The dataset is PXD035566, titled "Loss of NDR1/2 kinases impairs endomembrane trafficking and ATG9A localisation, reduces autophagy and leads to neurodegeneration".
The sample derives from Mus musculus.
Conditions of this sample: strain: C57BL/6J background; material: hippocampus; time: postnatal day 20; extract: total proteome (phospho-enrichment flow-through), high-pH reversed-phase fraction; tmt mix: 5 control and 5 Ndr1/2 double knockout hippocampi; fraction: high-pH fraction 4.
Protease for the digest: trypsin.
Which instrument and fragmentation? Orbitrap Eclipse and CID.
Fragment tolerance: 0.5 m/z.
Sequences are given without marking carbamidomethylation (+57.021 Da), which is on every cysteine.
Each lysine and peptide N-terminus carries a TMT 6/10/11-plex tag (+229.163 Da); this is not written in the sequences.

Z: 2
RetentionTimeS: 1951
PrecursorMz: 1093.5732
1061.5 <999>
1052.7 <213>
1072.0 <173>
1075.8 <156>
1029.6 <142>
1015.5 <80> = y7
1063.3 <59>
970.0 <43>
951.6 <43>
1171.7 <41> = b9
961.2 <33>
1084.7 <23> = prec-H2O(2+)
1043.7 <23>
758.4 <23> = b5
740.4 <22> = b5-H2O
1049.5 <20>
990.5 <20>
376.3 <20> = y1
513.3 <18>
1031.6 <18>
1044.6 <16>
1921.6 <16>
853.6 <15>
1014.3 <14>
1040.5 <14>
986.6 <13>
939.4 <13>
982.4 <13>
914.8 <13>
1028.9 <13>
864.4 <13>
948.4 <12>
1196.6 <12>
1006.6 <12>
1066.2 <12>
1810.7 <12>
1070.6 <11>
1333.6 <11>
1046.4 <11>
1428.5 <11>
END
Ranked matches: {"SRGVEAARDNM(ox)FSGSK": "60%", "something else": "40%"}
Neutral mass: 2185.132 Da